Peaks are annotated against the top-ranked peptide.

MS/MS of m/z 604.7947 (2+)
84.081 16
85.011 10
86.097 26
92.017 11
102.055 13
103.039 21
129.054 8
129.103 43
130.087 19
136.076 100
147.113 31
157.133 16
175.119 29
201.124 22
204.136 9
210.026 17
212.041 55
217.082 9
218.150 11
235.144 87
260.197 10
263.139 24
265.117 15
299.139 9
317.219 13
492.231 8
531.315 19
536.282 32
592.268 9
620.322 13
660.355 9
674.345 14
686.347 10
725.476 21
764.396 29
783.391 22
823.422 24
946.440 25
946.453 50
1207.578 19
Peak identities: y1 +K (147.113); y4 +ESE (492.231); y5 +K (620.322); y6 +Y (783.391); y7 +Y (946.453); b2 +YV (263.139); y1-18 (129.103); y1-17 (130.087); a2 (235.144); K-17 immonium (84.081); E immonium (102.055); Y immonium (136.076)
Call: YVYYKESEK
Probability correct: 99%
Mods: none | Molecular formula: C57H81N11O18 | Precursor mass error: -1.0 ppm | Cleavages seen: 5 of 8 | Source protein: RNA cytidine acetyltransferase (KRE33, P53914) | Location: 105-113 | Species: Saccharomyces cerevisiae | Measured neutral mass: 1207.575 Da

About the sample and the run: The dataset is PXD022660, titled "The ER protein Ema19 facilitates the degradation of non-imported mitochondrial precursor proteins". Organisms in this study: Chlamydomonas reinhardtii and Saccharomyces cerevisiae. Recorded for this sample: material: cell lysate; medium: full medium with 2% glucose; extract: GFP-Trap co-immunoprecipitation, on-bead tryptic digest. Enzyme used for proteolysis: trypsin. Instrument = Q Exactive HF. Multiply charged fragments may be listed at their singly charged m/z, since the data were charge-deconvoluted.